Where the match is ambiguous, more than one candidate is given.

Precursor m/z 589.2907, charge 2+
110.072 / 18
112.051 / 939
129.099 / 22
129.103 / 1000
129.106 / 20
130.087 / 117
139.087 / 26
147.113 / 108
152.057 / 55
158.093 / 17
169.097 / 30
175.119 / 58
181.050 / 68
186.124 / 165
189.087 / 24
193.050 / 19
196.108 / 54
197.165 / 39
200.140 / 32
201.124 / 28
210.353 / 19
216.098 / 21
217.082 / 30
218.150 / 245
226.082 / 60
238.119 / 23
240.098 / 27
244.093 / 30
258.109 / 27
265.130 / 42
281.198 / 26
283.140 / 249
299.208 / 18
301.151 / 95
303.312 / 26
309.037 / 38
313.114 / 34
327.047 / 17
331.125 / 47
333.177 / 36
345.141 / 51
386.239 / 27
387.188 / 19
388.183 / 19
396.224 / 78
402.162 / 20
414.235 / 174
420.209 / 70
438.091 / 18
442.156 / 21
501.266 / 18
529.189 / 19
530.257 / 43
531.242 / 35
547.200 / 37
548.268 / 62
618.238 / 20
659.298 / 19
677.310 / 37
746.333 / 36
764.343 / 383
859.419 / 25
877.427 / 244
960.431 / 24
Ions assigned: 147.113 (y1) | 218.150 (y2) | 333.177 (y3) | 420.209 (y4) | 548.268 (y5) | 677.310 (y6) | 764.343 (y7) | 877.427 (y8) | 301.151 (b3) | 414.235 (b4) | 501.266 (b5) | 960.431 (b9) | 129.103 (y1-H2O) | 130.087 (y1-NH3) | 200.140 (y2-H2O) | 201.124 (y2-NH3) | 530.257 (y5-H2O) | 531.242 (y5-NH3) | 659.298 (y6-H2O) | 746.333 (y7-H2O) | 859.419 (y8-H2O) | 283.140 (b3-H2O) | 396.224 (b4-H2O) | 386.239 (a4) | 299.208 (GKI internal) | 313.114 (QSD-H2O internal) | 331.125 (QSD internal) | 345.141 (SEQ internal) | 402.162 (QSDA internal)
Hits:
* DGKISEQSDAK 0.99
PTMs: none; Elemental formula: C47H80N14O21; Mass error: +3.9 ppm; Explained intensity: 62%; Specificity: one end was not made by the enzyme

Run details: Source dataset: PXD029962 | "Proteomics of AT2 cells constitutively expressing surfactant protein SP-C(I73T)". Source species: Mus musculus. AT2 cells isolated, proteins extracted by MPLEx, reduced, alkylated, trypsin digested, C18 desalted; nanoLC (70 cm C18) on Q Exactive HF-X, data-dependent HCD, label-free. Protease used: trypsin. Fragmentation | HCD.